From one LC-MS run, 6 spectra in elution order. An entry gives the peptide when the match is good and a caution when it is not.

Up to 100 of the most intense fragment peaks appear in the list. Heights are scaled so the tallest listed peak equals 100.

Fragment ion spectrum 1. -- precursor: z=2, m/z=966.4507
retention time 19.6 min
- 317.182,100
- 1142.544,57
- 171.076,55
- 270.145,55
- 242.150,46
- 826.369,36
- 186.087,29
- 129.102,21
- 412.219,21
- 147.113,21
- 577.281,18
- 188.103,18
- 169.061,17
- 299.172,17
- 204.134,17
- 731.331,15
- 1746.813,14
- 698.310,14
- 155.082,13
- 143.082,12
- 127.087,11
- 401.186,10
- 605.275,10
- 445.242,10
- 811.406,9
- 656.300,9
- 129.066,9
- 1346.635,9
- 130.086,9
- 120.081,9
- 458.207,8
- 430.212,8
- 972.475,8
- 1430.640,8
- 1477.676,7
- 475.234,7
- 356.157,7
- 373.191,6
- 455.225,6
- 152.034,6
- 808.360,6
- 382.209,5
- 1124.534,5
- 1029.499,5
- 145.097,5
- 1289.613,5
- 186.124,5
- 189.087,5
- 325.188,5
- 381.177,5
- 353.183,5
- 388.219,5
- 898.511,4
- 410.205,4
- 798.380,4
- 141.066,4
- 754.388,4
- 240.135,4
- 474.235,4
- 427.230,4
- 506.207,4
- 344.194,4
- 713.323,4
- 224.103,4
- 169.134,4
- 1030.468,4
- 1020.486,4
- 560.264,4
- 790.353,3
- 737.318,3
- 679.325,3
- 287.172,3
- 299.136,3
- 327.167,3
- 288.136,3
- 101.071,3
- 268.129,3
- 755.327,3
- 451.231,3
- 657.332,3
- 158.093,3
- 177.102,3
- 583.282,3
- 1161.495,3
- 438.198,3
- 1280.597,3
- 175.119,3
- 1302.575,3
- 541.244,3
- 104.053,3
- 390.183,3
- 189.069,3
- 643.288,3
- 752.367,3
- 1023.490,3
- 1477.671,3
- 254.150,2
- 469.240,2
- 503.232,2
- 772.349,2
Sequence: GQP[Oxidation]GVMGFP[Oxidation]GP[Oxidation]KGNDGAP[Oxidation]GK, 75%
Fragment assignments:
- immonium Q, 101.071
- immonium M, 104.053
- immonium F, 120.081
- internal-GA, 129.066
- y1-H2O, 129.102
- y1-NH3, 130.086
- internal-P[Oxidation]G-CO, 143.082
- y1, 147.113
- a2, 158.093
- b2-NH3, 169.061
- internal-P[Oxidation]G, 171.076
- b2, 186.087
- y2-H2O, 186.124
- internal-MG, 189.069
- y2, 204.134
- internal-P[Oxidation]K, 242.150
- internal-P[Oxidation]GV, 270.145
- internal-GVM, 288.136
- b3, 299.136
- y3-H2O, 299.172
- y3, 317.182
- b4, 356.157
- y4, 388.219
- internal-P[Oxidation]GVM, 401.186
- internal-P[Oxidation]GP[Oxidation]K, 412.219
- a5, 427.230
- b5-NH3, 438.198
- y5, 445.242
- b5, 455.225
- internal-P[Oxidation]GVMG, 458.207
- internal-P[Oxidation]GP[Oxidation]KG, 469.240
- y6, 560.264
- internal-P[Oxidation]GP[Oxidation]KGN, 583.282
- internal-P[Oxidation]GVMGF, 605.275
- b7, 643.288
- y7-H2O, 656.300
- y8-H2O, 713.323
- y8, 731.331
- b8-H2O, 772.349
- b8, 790.353
- b17(2+), 808.360
- y10, 972.475
- y11, 1029.499
- y12-H2O, 1124.534
- y12, 1142.544
- y13, 1289.613
- y14, 1346.635
- y15, 1477.676
- y18, 1746.813

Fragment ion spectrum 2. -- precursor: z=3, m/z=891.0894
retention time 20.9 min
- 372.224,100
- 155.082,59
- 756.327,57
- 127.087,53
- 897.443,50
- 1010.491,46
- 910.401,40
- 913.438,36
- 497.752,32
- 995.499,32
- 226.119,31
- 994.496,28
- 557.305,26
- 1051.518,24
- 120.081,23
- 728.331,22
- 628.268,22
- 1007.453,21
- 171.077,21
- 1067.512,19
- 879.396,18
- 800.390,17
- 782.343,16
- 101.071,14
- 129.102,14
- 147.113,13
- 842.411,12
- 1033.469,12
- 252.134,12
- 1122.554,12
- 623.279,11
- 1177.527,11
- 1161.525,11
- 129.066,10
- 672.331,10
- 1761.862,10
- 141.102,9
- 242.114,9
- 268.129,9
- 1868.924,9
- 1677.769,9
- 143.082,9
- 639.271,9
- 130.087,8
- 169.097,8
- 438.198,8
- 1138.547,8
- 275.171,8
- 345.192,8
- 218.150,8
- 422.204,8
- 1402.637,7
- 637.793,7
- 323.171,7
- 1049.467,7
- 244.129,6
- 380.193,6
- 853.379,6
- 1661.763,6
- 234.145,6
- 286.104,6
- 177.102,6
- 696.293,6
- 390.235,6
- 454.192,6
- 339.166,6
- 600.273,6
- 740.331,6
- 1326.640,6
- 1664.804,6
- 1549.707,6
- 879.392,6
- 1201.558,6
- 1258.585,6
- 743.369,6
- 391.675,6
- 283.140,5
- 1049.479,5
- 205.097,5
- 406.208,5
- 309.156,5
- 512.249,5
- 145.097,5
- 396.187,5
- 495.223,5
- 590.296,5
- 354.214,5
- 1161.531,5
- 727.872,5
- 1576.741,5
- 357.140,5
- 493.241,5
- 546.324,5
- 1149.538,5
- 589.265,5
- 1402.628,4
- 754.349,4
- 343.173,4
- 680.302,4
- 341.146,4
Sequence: GAP[Oxidation]GDRGEPGPP[Oxidation]GPAGFAGPPGADGQPGAK, 45% or GAPGDRGEP[Oxidation]GPP[Oxidation]GPAGFAGPPGADGQPGAK, 10%
The doubt is over which residue is modified.
Fragment assignments for the leading candidate:
- a2, 101.071
- immonium F, 120.081
- internal-PG-CO, 127.087
- b2, 129.066
- y1-H2O, 129.102
- y1-NH3, 130.087
- internal-PA-CO, 141.102
- internal-P[Oxidation]G-CO, 143.082
- y1, 147.113
- internal-PG, 155.082
- internal-PA, 169.097
- internal-P[Oxidation]G, 171.077
- internal-GF-CO, 177.102
- internal-GF, 205.097
- y2, 218.150
- internal-QP, 226.119
- b3, 242.114
- internal-PGP, 252.134
- internal-GPP[Oxidation], 268.129
- y3, 275.171
- internal-GQP, 283.140
- internal-P[Oxidation]GD, 286.104
- internal-GPPG, 309.156
- internal-AGPP, 323.171
- internal-P[Oxidation]GPA, 339.166
- internal-GEPG, 341.146
- internal-RGE, 343.173
- y4-H2O, 354.214
- internal-AP[Oxidation]GD, 357.140
- y4, 372.224
- internal-P[Oxidation]GPAG, 396.187
- internal-PGPP[Oxidation]G, 422.204
- internal-PPGAD, 438.198
- internal-PP[Oxidation]GPAG, 493.241
- b11-H2O(2+), 495.223
- y11(2+), 497.752
- y6, 557.305
- b13(2+), 589.265
- internal-P[Oxidation]GDRGE, 628.268
- b14(2+), 637.793
- y7, 672.331
- a8, 728.331
- y8, 743.369
- b8, 756.327
- y9, 800.390
- b9, 853.379
- b20-NH3(2+), 879.396
- y10, 897.443
- b10, 910.401
- y11, 994.496
- y11 M+1, 995.499
- b11, 1007.453
- b24-NH3(2+), 1049.467
- y12, 1051.518
- y13, 1122.554
- b13, 1177.527
- y15, 1326.640
- b16, 1402.637
- b17, 1549.707
- y19, 1664.804
- b19, 1677.769
- y20, 1761.862

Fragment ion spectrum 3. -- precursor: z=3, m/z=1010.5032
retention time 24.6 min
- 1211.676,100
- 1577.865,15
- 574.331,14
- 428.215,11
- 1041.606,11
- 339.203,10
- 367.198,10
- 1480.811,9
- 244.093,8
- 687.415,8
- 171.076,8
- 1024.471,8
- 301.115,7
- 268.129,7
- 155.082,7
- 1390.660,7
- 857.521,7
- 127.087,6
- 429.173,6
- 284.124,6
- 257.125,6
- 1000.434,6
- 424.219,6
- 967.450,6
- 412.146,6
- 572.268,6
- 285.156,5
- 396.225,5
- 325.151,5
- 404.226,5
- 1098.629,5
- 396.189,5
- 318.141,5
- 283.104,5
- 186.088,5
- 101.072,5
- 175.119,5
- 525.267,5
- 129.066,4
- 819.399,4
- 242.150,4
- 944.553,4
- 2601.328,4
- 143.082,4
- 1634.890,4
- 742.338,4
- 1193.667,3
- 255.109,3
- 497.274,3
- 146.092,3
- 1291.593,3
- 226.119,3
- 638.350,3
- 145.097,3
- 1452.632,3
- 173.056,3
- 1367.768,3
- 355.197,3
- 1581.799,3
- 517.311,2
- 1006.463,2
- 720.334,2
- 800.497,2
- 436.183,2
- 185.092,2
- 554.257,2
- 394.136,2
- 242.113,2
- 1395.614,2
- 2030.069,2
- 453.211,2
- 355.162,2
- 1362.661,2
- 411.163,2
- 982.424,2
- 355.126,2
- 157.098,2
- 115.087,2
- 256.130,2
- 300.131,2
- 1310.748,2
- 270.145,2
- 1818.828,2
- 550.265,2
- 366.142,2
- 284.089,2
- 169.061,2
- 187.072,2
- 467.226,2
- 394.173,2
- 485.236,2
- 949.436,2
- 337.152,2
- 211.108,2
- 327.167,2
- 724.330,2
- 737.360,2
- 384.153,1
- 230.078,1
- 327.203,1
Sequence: GDAGQP[Oxidation]GEKGSP[Oxidation]GPQGPP[Oxidation]GVP[Oxidation]GPSGLIGITGAR, 65%
Fragment assignments:
- immonium Q, 101.072
- internal-GP-CO, 127.087
- internal-AG, 129.066
- internal-P[Oxidation]G-CO, 143.082
- internal-GP, 155.082
- internal-GV, 157.098
- internal-P[Oxidation]G, 171.076
- b2, 173.056
- y1, 175.119
- internal-PS, 185.092
- internal-GQ, 186.088
- internal-DA, 187.072
- internal-PP[Oxidation], 211.108
- internal-PQ, 226.119
- internal-QP[Oxidation], 242.113
- b3, 244.093
- internal-AGQ, 257.125
- internal-P[Oxidation]GP, 268.129
- internal-P[Oxidation]GV, 270.145
- b4-H2O, 283.104
- b4, 301.115
- internal-GPP[Oxidation]G, 325.151
- internal-GVP[Oxidation]G, 327.167
- internal-SP[Oxidation]GP, 355.162
- internal-PSGL, 355.197
- internal-PP[Oxidation]GV, 367.198
- internal-P[Oxidation]GPQ, 396.189
- y4, 404.226
- b5-H2O, 411.163
- b5-NH3, 412.146
- internal-P[Oxidation]GEK, 428.215
- b5, 429.173
- internal-P[Oxidation]GPQG, 453.211
- internal-P[Oxidation]GEKG, 485.236
- y5, 517.311
- internal-P[Oxidation]GPSGL, 525.267
- internal-P[Oxidation]GPQGP, 550.265
- internal-P[Oxidation]GEKGS, 572.268
- y6, 574.331
- y7, 687.415
- y8, 800.497
- y9, 857.521
- y10, 944.553
- b11-H2O, 982.424
- b11, 1000.434
- y11, 1041.606
- y12, 1098.629
- y13-H2O, 1193.667
- y13, 1211.676
- y14, 1310.748
- y15, 1367.768
- b15, 1395.614
- b16, 1452.632
- y16, 1480.811
- y17, 1577.865
- y18, 1634.890
- b20, 1818.828
- y22, 2030.069
- y28, 2601.328

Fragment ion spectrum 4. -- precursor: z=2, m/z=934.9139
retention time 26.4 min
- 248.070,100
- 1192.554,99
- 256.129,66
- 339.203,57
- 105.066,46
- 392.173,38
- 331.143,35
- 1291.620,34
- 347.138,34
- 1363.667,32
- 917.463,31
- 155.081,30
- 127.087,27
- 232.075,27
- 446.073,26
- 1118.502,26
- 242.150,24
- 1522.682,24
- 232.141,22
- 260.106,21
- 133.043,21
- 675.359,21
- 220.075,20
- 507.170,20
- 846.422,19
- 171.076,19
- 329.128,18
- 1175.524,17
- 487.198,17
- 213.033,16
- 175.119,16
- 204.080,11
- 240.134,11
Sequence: SC[Carbamidomethyl]VC[Carbamidomethyl]AVGW[Dioxidation]AGNGLLC[Carbamidomethyl]GR, 90%
Theoretical neutral mass: 1867.8128 Da | Cleavages seen: 11 of 16 | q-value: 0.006 | Residues whose order the peaks leave open: S1-C2, G7-W8, G10-N11, G12-L14
Fragment assignments:
- immonium C(cam), 133.043
- y1, 175.119
- internal-C[Carbamidomethyl]A-CO, 204.080
- a2, 220.075
- internal-C[Carbamidomethyl]A, 232.075
- y2, 232.141
- b2, 248.070
- internal-C[Carbamidomethyl]V, 260.106
- b3-H2O, 329.128
- internal-VC[Carbamidomethyl]A, 331.143
- b3, 347.138
- y3, 392.173
- b4, 507.170
- y6, 675.359
- y8, 846.422
- y9, 917.463
- y10-NH3, 1118.502
- y11-NH3, 1175.524
- y11, 1192.554
- y12, 1291.620
- y14, 1522.682

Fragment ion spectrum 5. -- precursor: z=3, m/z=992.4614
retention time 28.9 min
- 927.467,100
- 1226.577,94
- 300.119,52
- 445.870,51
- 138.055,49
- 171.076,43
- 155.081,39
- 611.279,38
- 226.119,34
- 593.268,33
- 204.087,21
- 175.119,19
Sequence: GPP[Oxidation]GASGAP[Oxidation]GPQGFQGPAGEP[Oxidation]GEP[Oxidation]GQTGPAGAR, 30%
Fragment assignments:
- b2, 155.081
- internal-P[Oxidation]G, 171.076
- y1, 175.119
- internal-PQ, 226.119
- internal-GEP[Oxidation], 300.119
- b8-H2O, 593.268
- b8, 611.279
- y10, 927.467
- y13, 1226.577

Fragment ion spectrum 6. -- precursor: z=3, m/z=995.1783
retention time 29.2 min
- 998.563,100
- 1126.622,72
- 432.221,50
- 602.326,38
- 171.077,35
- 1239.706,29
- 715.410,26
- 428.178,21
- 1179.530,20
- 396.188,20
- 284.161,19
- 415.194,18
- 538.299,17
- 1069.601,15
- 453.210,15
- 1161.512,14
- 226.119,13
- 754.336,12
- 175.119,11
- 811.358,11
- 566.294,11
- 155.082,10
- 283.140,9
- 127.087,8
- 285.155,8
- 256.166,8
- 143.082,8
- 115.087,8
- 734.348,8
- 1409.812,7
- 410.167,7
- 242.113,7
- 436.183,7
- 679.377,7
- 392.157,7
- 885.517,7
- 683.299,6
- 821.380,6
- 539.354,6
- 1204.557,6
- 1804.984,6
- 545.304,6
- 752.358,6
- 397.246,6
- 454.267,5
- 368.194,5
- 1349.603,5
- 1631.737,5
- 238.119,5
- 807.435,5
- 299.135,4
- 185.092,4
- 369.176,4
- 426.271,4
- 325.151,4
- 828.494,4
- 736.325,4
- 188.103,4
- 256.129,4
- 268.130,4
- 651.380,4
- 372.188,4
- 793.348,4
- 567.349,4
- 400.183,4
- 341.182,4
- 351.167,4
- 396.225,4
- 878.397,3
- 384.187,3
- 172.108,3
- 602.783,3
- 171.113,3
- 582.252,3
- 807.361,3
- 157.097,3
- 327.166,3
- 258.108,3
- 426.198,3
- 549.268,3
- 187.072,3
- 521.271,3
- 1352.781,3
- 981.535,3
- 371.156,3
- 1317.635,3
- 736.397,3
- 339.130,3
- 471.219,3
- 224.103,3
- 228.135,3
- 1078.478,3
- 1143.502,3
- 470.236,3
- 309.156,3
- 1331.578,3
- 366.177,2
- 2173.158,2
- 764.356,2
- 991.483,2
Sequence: GPSGEPGTAGPP[Oxidation]GTP[Oxidation]GPQGLLGAP[Oxidation]GILGLP[Oxidation]GSR, 70%
Fragment assignments:
- a2, 127.087
- internal-P[Oxidation]G-CO, 143.082
- b2, 155.082
- internal-PS-CO, 157.097
- internal-P[Oxidation]G, 171.077
- internal-GL, 171.113
- y1, 175.119
- internal-PS, 185.092
- internal-GE, 187.072
- b3-H2O, 224.103
- internal-PQ, 226.119
- internal-PGT-H2O, 238.119
- b3, 242.113
- internal-PGT, 256.129
- internal-P[Oxidation]GS, 258.108
- internal-GPP[Oxidation], 268.130
- internal-GPQ, 283.140
- internal-P[Oxidation]GI, 284.161
- b4, 299.135
- internal-GPP[Oxidation]G, 325.151
- internal-PGTA, 327.166
- internal-GLP[Oxidation]G, 341.182
- internal-PP[Oxidation]GT, 369.176
- internal-PSGE, 371.156
- internal-PGTAG, 384.187
- internal-P[Oxidation]GPQ, 396.188
- internal-PQGL, 396.225
- internal-P[Oxidation]GIL, 397.246
- a5, 400.183
- b5-H2O, 410.167
- y4-NH3, 415.194
- b5, 428.178
- y4, 432.221
- internal-P[Oxidation]GPQG, 453.210
- internal-P[Oxidation]GILG, 454.267
- y5, 545.304
- internal-P[Oxidation]GPQGL, 566.294
- internal-P[Oxidation]GILGL, 567.349
- b7, 582.252
- y6, 602.326
- b8, 683.299
- y7, 715.410
- b9-H2O, 736.325
- b9, 754.336
- b10-H2O, 793.348
- b10, 811.358
- y8, 828.494
- y9, 885.517
- y10-NH3, 981.535
- y10, 998.563
- y11, 1069.601
- b13, 1078.478
- y12, 1126.622
- b14-H2O, 1161.512
- b14, 1179.530
- y13, 1239.706
- b16-H2O, 1331.578
- b16, 1349.603
- y14, 1352.781
- y15, 1409.812
- b19, 1631.737
- y19, 1804.984
- y23, 2173.158

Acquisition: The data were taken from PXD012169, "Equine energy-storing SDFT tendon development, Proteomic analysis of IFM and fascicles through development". Sample species: Equus caballus. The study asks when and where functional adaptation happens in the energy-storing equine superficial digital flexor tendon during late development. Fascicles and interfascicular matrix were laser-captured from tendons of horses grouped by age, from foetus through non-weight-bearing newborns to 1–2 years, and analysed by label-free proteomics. The sample: material: superficial digital flexor tendon fascicles; time: 1-2 years. Enzymatic digestion was performed using trypsin. Data were collected on Q Exactive.